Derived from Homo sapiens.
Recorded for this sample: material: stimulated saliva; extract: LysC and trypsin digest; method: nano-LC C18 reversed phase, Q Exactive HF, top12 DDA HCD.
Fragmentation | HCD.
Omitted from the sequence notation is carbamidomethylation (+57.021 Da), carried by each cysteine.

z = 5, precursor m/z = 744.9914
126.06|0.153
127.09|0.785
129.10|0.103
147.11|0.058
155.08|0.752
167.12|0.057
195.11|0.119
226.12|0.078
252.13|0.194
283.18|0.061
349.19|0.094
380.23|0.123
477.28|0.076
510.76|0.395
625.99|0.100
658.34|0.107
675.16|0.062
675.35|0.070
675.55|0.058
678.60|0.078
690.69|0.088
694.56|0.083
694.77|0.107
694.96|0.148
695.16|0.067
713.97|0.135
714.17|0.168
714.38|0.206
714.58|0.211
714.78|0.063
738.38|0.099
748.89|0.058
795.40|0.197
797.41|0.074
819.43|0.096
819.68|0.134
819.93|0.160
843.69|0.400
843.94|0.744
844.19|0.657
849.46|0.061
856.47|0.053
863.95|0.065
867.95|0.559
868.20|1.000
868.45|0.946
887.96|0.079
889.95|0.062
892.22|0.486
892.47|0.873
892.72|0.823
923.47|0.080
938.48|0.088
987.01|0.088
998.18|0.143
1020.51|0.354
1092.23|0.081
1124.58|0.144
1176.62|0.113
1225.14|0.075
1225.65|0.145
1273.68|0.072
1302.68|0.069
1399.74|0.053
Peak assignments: 147.11 (y1+ +K); 738.38 (y7+); 795.40 (y8+ +G); 1020.51 (y10+ +PQ); 510.76 (y10++); 1302.68 (y13+ +PGK); 1399.74 (y14+ +P); 748.89 (y15++ +P); 938.48 (y19++); 625.99 (y19+++); 998.18 (y30+++); 1092.23 (y33+++ +PGK); 1124.58 (y34+++ +P); 694.56 (y35^5 +P); 713.97 (y36^5 +P); 155.08 (b2+ +GP); 252.13 (b3+ +P); 349.19 (b4+ +P); 690.69 (b21+++); 129.10 (y1-H2O+); 658.34 (b14-NH3++); 127.09 (a2+); 283.18 (PGK internal); 380.23 (PPGK internal); 477.28 (PPPGK internal); 694.77 (y35^5 isotope); 694.96 (y35^5 2nd isotope); 695.16 (y35^5 3rd isotope); 714.17 (y36^5 isotope); 714.38 (y36^5 2nd isotope); 714.58 (y36^5 3rd isotope)
Peptide: GPPPPPGKPQGPPQQGGNRPQGPPPPGKPQGPPPQGDK isolated at M+1 - fairly confident
PTMs: none
Matched intensity: 38%
Bond coverage: 14 of 37
Species: Homo sapiens
Observed mass: 3719.921 Da (M+1 peak)
Order taken from the database: G1-P2, P6-K8, P9-R19, P20-Q21, G22-P23, P26-K28, P29-Q30, P32-D37